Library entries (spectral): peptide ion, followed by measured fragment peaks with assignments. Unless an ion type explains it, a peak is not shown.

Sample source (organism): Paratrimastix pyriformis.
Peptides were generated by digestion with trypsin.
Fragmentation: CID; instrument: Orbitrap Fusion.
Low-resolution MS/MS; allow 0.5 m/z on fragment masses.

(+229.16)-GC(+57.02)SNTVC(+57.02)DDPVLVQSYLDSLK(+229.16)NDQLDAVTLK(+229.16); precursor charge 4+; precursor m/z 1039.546
```text
376.31 / 23 "y1"
489.27 / 14 "y2"
590.36 / 41 "y3"
591.43 / 10 "y3 isotope"
689.42 / 13 "y4"
848.32 / 7 "b6"
852.03 / 8 "y11++"
875.41 / 9 "y6"
1003.95 / 8 "b16-H2O++"
1010.06 / 10 "y14++"
1118.19 / 5 "b18-H2O++"
1127.34 / 9 "b18++"
1218.17 / 9 "b20-H2O++"
1238.58 / 12 "b9"
1239.75 / 8 "b9 isotope"
1255.42 / 100 "y18++"
1406.04 / 13 "b21++"
1434.69 / 5 "b11"
1435.87 / 5 "b11 isotope"
```
Assignment confidence: secure